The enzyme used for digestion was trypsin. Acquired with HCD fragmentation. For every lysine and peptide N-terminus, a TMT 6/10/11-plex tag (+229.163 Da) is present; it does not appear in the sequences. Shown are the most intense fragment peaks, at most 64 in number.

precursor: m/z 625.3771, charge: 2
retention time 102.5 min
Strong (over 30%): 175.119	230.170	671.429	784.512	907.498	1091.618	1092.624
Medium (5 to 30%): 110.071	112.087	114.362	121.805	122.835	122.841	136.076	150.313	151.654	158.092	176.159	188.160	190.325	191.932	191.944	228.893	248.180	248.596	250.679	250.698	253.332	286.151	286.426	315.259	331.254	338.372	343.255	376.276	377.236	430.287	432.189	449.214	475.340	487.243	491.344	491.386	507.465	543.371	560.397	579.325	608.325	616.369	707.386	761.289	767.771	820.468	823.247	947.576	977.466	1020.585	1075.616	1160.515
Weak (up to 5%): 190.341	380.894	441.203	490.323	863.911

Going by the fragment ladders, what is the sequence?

The neutral mass is 1248.740 Da for the 2+ precursor at m/z 625.3771.

y ions, from the C-terminus, starting at water plus a proton (19.018):
y1 175.119: +156.101 = R
y 579.325: +404.206 = a gap (residues unknown)
y 707.386: +128.061 = Q
y 820.468: +113.082 = L/I
y 907.498: +87.030 = S
Delta (MH+ - last y): 342.25 = L/I with the terminal +229.16

b fragments, read from the N-terminus, starting with one proton (1.007):
b1 343.255: +342.248 = L/I with the terminal +229.16
b2 430.287: +87.032 = S
b3 543.371: +113.084 = L/I
b4 671.429: +128.058 = Q
b5 784.512: +113.083 = L/I
b6 947.576: +163.064 = Y
Final b -> MH+ less water: 284.16 = a gap that may be Q + R (this step gives no order)

The complement of y 175.119 lies 128.06 from b 947.576: Q

matched_peptide = LSLQLYQR; calculated_mass = 1248.739 Da. The steps do not tell L from I, so the letters chosen there are not shown by the ladders.

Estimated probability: 99%
Ion assignments:
112.087,imm(R-NH3)
136.076,imm(Y)
158.092,y1-NH3
175.119,y1
230.170,tag ion
286.151,y2-NH3
315.259,a1
343.255,b1
430.287,b2
449.214,y3-NH3
543.371,b3
579.325,y4
616.369,precursor-H2O²⁺
671.429,b4
707.386,y5
784.512,b5
820.468,y6
907.498,y7
947.576,b6